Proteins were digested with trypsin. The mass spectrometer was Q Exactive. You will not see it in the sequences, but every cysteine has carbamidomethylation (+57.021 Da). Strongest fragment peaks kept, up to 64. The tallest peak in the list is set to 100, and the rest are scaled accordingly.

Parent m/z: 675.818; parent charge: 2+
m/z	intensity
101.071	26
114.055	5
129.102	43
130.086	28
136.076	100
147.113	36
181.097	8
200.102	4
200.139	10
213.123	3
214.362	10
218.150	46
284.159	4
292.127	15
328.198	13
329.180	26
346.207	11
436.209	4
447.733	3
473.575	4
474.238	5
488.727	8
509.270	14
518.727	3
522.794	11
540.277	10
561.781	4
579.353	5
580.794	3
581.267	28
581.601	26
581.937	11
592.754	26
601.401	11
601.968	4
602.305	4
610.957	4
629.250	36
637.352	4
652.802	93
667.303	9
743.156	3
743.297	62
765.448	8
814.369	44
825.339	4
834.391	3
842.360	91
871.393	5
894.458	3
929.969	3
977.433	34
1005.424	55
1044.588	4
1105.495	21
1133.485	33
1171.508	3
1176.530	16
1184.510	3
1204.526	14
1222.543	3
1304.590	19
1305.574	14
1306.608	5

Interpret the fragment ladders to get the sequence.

Charge 2+ and m/z 675.818 put the neutral mass of the precursor at 1349.621 Da.

y series, read from the C-terminus, starting from water plus a proton (19.018):
y1 147.113: +128.095 = K
y2 218.150: +71.037 = A
y3 346.207: +128.057 = Q
y4 509.270: +163.063 = Y
MH+ minus the last y ion: 841.36 = a stretch of undetermined residues

Reading from the N-terminal end, the b series starts at a proton (1.007):
b1 114.055: +113.048 = A with the terminal +42.01
b 629.250: +515.195 = a stretch of undetermined residues
b 743.297: +114.047 = N
b 842.360: +99.063 = V
b 1005.424: +163.064 = Y
b 1133.485: +128.061 = Q
b 1204.526: +71.041 = A
MH+ - H2O - last b ion: 128.09 = K

The steps fix (+42.01)-A(515.195 Da)NVYQAK, where a mass stands for residues that they leave open.

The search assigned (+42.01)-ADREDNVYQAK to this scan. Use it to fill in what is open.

515.195 = DRED (calculated 515.198)
The peptide's calculated mass is 1349.621 Da.

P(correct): 0.99
Fragment assignments: 101.07: immonium Q, 114.06: b1, 129.10: y1-H2O, 130.09: y1-NH3, 136.08: immonium Y, 147.11: y1, 200.10: internal-QA, 200.14: y2-H2O, 218.15: y2, 292.13: internal-YQ, 328.20: y3-H2O, 329.18: y3-NH3, 346.21: y3, 509.27: y4, 561.78: y9²⁺, 629.25: b5, 667.30: prec-NH3²⁺, 743.30: b6, 814.37: a7, 825.34: b7-NH3, 842.36: b7, 977.43: a8, 1005.42: b8, 1105.50: a9, 1133.49: b9, 1176.53: a10, 1204.53: b10